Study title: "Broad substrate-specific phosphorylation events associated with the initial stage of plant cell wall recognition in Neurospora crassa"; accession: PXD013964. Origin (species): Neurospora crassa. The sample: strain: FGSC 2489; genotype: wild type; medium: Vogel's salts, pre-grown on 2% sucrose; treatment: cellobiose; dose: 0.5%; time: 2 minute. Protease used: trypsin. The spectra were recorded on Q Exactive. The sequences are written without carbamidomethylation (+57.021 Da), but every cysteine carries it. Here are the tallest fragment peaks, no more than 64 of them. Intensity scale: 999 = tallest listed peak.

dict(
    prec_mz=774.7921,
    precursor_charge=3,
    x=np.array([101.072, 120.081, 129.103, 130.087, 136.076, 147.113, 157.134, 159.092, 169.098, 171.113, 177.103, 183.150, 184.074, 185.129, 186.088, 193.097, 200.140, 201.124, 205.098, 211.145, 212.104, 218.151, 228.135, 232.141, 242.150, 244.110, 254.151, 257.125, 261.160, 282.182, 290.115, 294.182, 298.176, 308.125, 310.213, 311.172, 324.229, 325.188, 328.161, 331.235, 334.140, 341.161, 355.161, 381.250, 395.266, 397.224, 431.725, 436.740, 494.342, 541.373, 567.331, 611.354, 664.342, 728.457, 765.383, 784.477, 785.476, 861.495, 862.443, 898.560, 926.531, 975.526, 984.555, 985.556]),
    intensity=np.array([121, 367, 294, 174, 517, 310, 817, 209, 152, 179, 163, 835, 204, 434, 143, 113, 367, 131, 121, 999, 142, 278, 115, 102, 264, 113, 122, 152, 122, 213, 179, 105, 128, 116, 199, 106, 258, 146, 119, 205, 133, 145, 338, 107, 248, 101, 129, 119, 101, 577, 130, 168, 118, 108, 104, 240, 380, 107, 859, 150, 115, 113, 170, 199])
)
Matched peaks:
| m/z | ion |
|---|---|
| 147.113 | y1 +K |
| 218.151 | y2 +A |
| 331.235 | y3 +I |
| 541.373 | y5 +PL |
| 784.477 | y7 +GW |
| 185.129 | b2 +LA |
| 242.150 | b3 +G |
| 611.354 | b7 |
| 984.555 | b10 +YPL |
| 129.103 | y1-H2O |
| 130.087 | y1-NH3 |
| 200.140 | y2-H2O |
| 201.124 | y2-NH3 |
| 157.134 | a2 |
| 228.135 | VAG internal |
| 257.125 | AGQ internal |
| 310.213 | PLV internal |
| 324.229 | PLI internal |
| 328.161 | AGQA internal |
| 341.161 | GWP internal |
| 381.250 | PLVA internal |
| 395.266 | PLIA internal |
| 397.224 | WPL internal |
| 101.072 | imm. Q |
| 136.076 | imm. Y |
| 159.092 | imm. W |
| 985.556 | b10 iso1 |
Top hit: LAGQAAVYPLVAGTLLGWPLIAK
Estimated confidence: 0.90
PTMs: none; Molecular formula: C112H180N26O27; Theoretical neutral mass: 2321.3511 Da; Share of listed intensity explained: 47%; Protein match: Uncharacterized protein (NCU04276, Q1K792); Residues: 70-92; Observed mass: 2321.354 Da